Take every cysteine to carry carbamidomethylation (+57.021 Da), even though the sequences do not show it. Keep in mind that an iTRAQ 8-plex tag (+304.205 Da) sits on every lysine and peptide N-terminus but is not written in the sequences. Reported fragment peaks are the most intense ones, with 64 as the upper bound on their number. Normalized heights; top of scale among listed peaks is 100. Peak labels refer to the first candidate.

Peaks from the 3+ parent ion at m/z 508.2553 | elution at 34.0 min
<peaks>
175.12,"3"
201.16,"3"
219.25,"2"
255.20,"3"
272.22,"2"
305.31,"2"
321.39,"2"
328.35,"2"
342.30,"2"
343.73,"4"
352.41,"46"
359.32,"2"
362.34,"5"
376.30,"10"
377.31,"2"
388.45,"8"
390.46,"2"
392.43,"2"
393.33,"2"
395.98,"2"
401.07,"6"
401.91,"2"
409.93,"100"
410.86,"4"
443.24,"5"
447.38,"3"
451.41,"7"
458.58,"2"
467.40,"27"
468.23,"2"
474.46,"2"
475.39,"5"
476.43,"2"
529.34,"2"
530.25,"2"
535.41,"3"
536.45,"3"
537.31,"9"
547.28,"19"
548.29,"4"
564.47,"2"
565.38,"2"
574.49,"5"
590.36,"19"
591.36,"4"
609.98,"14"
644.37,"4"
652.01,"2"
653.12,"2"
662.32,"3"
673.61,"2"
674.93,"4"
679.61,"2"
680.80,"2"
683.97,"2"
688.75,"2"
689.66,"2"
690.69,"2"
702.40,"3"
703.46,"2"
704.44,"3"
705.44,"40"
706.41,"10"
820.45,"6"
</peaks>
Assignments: 175.12 is y1; 547.28 is y4; 352.41 is y5²⁺; 409.93 is y6²⁺; 467.40 is y7²⁺; 362.34 is b1; 475.39 is b2; 590.36 is b3; 705.44 is b4; 820.45 is b5; 674.93 is b9²⁺; 376.30 is y2-NH3; 447.38 is a2; 377.31 is y2-NH3 M+1; 476.43 is b2 M+1; 548.29 is y4 M+1; 591.36 is b3 M+1; 706.41 is b4 M+1
Candidate peptides:
1. GLDDDRGPW(diox)R (confidence 0.90)
Mods: dioxidation on W9; Formula: C57[13C]7H99N20[15N]O22; Calculated mass: 1521.7479 Da; Cleavages seen: 7 of 9; From protein: Eukaryotic translation initiation factor 3 subunit A (Eif3a, Q1JU68); Observed mass: 1521.744 Da

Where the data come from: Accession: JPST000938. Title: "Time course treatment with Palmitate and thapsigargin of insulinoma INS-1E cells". Taxonomy: Rattus rattus. The sample: material: INS-1E insulinoma cells; strain: INS-1E. The protease here was trypsin. The instrument in this experiment was LTQ Orbitrap Velos; ions were fragmented by CID. Fragment m/z values are accurate only to about 0.5.